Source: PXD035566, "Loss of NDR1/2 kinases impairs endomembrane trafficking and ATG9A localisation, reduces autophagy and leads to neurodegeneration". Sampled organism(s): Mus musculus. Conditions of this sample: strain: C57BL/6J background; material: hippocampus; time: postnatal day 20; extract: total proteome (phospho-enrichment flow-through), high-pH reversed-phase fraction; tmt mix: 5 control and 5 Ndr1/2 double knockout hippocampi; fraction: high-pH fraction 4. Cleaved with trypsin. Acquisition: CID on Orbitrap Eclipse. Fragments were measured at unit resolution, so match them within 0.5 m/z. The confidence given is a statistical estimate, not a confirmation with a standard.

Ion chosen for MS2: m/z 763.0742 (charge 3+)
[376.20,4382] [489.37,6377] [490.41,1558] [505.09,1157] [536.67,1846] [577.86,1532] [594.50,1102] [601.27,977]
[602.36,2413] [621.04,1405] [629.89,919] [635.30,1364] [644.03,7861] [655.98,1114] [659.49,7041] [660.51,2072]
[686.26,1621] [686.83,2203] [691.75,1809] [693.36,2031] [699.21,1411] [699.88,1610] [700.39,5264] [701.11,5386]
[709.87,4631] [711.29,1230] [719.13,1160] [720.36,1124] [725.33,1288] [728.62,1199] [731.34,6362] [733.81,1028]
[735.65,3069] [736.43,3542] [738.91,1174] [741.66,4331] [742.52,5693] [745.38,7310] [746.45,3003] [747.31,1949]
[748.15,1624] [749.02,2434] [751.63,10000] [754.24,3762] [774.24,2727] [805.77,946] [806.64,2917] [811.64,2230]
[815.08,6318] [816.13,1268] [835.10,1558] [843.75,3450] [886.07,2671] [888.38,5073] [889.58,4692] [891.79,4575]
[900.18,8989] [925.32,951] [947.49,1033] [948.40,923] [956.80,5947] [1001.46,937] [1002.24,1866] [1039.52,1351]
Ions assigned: 376.20 y(1) +K(tmt); 489.37 y(2) +L; 602.36 y(3) +L; 659.49 y(4) +G; 888.38 y(6) +ND; 1001.46 y(7) +I; 594.50 b(3) +(tmt)-NIH; 644.03 b(9)++; 700.39 b(10)++ +I; 815.08 b(12)++ +ND; 843.75 b(13)++ +G; 900.18 b(14)++ +L; 956.80 b(15)++ +L; 490.41 y(2) isotope; 660.51 y(4) isotope
Putative peptide: (tmt)-NIHDQSM(ox)TNINDGLLK(tmt)
How sure: 99%
Modifications: a TMT 6/10/11-plex tag on the N-terminus, oxidation on M7 and a TMT 6/10/11-plex tag on K16
Monoisotopic mass: 2286.2044 Da
Intensity explained: 36%
Cleavages seen: 7 of 15
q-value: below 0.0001
Source protein: Inter-alpha-trypsin inhibitor heavy chain H3 (Itih3, Q61704)
Residues: 353-368
Species: Mus musculus